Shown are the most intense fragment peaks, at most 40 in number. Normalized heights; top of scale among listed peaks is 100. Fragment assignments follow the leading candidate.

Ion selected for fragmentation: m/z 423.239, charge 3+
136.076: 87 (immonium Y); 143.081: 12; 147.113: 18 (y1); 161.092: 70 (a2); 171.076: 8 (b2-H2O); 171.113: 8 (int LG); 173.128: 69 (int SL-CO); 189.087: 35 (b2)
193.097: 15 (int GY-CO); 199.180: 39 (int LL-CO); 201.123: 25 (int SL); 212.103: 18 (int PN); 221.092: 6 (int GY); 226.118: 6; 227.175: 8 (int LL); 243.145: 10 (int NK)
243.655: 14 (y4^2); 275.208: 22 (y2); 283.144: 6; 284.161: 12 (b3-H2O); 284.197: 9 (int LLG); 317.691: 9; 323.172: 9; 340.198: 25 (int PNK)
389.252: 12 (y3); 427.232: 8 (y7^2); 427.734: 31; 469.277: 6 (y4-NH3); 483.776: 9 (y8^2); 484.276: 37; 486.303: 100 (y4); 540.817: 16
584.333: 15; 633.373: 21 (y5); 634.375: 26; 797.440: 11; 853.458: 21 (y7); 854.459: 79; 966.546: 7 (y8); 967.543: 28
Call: TSLLGYFPNKK [99%]
Calculated monoisotopic mass: 1266.6972 Da; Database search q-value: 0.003; Stretches of unproven order: T1-S2, G5-Y6

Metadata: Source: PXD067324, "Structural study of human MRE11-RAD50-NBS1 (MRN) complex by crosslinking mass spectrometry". The sample was sourced from Homo sapiens. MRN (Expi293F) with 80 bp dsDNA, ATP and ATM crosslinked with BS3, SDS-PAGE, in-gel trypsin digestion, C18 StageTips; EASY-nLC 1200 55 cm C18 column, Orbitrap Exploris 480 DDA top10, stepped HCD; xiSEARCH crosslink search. Sample details: material: purified recombinant MRN complex with ATM and DNA; strain: Expi293F (expression host); treatment: BS3 crosslinking with 80 bp dsDNA, ATP and ATM; extract: in-gel trypsin digest. The digestion used trypsin. The peptides were measured on Orbitrap Exploris 480. Fragment peaks have been charge-reduced to 1+ wherever their charge could be determined.